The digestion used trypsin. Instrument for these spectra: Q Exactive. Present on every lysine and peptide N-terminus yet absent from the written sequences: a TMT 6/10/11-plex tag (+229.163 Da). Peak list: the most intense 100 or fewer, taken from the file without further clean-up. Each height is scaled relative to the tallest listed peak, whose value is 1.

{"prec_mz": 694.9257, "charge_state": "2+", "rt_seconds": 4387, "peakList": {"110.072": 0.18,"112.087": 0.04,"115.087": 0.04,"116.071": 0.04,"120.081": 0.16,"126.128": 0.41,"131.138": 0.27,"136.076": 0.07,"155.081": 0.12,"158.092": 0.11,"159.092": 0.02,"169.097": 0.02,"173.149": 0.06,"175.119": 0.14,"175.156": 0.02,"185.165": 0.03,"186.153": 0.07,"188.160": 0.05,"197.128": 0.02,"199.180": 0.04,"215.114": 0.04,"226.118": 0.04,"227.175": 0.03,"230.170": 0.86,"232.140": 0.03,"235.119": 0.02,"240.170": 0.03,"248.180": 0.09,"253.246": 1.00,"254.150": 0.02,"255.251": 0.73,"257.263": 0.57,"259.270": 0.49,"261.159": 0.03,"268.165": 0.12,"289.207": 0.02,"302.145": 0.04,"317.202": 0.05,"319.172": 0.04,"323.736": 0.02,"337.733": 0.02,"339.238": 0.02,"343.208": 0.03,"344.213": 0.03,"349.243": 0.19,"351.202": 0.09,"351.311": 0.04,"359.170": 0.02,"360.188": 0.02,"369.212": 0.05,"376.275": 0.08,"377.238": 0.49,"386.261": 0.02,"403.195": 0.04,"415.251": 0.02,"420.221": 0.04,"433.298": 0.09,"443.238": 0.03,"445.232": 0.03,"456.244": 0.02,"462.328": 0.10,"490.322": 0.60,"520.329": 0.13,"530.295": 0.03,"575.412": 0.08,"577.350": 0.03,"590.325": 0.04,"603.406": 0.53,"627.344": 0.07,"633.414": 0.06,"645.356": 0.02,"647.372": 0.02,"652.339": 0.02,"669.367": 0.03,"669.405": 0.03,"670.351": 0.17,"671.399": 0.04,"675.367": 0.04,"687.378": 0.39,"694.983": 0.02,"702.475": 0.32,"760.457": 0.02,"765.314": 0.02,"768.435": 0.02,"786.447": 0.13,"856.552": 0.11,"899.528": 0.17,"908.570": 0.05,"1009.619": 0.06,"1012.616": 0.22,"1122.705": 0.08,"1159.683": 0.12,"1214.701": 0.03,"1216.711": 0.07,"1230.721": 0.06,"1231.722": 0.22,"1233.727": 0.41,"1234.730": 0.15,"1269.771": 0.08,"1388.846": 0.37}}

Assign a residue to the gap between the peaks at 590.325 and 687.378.
The gap equals 97.053 and corresponds to proline (P), which has a residue mass of 97.053.

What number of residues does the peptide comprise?
Residue count: 11.

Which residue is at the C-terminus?
R, arginine.

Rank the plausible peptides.
1. FLIVPGLTSGR [0.99]

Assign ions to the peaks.
y1: 175.119
y2: 232.140
y3: 319.172
y4: 420.221
y6: 590.325
y7: 687.378
y8: 786.447
y9: 899.528
y10: 1012.616
b1: 377.238
b2: 490.322
b3: 603.406
b4: 702.475
b6: 856.552
y1-NH3: 158.092
y2-NH3: 215.114
y3-NH3: 302.145
y4-NH3: 403.195
y7-H2O: 669.367
y7-NH3: 670.351
y8-H2O: 768.435
a1: 349.243
a2: 462.328
a3: 575.412
p: 1388.846
internal VPG: 254.150
internal PGL: 268.165
internal PGLT: 369.212
internal PGLTS: 456.244
imm. R-NH3: 112.087
imm. F: 120.081
tag ion: 230.170
reporter ion: 126.128
reporter ion: 131.138

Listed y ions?
y1, y2, y3, y4, y6, y7, y8, y9 and y10.